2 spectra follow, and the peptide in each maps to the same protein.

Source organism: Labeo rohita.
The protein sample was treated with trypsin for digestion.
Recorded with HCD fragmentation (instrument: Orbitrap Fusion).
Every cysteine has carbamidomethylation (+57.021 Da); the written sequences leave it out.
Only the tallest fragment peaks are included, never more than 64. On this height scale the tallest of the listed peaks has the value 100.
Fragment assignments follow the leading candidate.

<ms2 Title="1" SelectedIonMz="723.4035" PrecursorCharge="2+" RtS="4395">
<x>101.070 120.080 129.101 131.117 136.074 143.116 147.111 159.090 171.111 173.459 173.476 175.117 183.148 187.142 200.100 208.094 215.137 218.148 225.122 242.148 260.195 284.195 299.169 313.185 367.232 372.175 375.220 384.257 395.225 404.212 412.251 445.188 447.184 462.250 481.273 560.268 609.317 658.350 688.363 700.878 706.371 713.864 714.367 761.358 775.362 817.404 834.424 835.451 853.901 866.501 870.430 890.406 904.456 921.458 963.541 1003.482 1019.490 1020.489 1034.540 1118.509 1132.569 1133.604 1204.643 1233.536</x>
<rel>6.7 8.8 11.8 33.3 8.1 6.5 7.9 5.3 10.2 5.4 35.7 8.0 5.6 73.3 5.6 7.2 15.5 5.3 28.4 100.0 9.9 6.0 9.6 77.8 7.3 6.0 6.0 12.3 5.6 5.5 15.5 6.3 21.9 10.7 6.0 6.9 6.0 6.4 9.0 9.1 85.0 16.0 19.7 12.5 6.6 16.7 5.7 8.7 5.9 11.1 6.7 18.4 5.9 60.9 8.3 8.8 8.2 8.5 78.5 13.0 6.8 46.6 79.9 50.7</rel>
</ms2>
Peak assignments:
- imm(Q), 101.070
- imm(F), 120.080
- y1-H2O, 129.101
- internal-AV-CO, 143.116
- y1, 147.111
- internal-AV, 171.111
- internal-QA, 200.100
- b2-NH3, 225.122
- b2, 242.148
- y2, 260.195
- internal-AVL, 284.195
- internal-QAV, 299.169
- b3, 313.185
- y3, 375.220
- a4, 384.257
- b4-NH3, 395.225
- b4, 412.251
- internal-PFSD, 447.184
- y4, 462.250
- internal-PFSDL, 560.268
- y5, 609.317
- y6-H2O, 688.363
- y6, 706.371
- y7-NH3, 817.404
- y7, 834.424
- y8, 921.458
- y9, 1034.540
- y10, 1133.604
- y11, 1204.643
Top candidate: LQAVLSQPFSDLK - firm, 99%

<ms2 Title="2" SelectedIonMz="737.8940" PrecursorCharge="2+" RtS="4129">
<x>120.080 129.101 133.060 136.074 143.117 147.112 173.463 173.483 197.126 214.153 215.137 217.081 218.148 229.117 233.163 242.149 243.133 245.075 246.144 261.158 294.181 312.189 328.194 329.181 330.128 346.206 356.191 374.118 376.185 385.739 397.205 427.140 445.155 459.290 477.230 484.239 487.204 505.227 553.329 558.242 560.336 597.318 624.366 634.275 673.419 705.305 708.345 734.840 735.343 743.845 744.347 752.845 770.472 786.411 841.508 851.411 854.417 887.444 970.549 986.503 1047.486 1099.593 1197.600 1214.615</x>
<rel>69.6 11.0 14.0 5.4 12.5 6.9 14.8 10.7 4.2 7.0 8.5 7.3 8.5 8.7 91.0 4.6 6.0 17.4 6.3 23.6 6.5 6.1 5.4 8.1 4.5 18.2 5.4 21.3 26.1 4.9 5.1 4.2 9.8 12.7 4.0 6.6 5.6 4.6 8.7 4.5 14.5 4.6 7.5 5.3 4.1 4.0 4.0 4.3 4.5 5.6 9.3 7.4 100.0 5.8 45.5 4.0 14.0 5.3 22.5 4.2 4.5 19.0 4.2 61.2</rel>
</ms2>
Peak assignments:
- imm(F), 120.080
- y1-H2O, 129.101
- y1, 147.112
- internal-LT-H2O, 197.126
- internal-IQ-CO, 214.153
- internal-LT, 215.137
- internal-DE-CO, 217.081
- y2, 218.148
- internal-LD, 229.117
- a2, 233.163
- internal-IQ, 242.149
- internal-DE, 245.075
- b2, 261.158
- internal-PLT-H2O, 294.181
- internal-PLT, 312.189
- y3-H2O, 328.194
- y3-NH3, 329.181
- internal-EEA, 330.128
- y3, 346.206
- internal-DEE, 374.118
- b3, 376.185
- y7++, 385.739
- internal-DEEA, 445.155
- y4, 459.290
- a4, 477.230
- b4, 505.227
- internal-PLTIQ, 553.329
- y5, 560.336
- internal-PLTIQA, 624.366
- y6, 673.419
- b6, 705.305
- y7, 770.472
- y8, 841.508
- y9, 970.549
- y10, 1099.593
- y11-NH3, 1197.600
- y11, 1214.615
Top candidate: FLDEEAPLTIQAK - firm, 99%

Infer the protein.
Dolichyl-diphosphooligosaccharide--protein glycosyltransferase subunit 2 (H4Q32_023586, A0ABQ8M8V6).

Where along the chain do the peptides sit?
LQAVLSQPFSDLK (36-48), FLDEEAPLTIQAK (470-482).

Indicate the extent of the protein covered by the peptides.
26 of 620 residues; coverage 4%.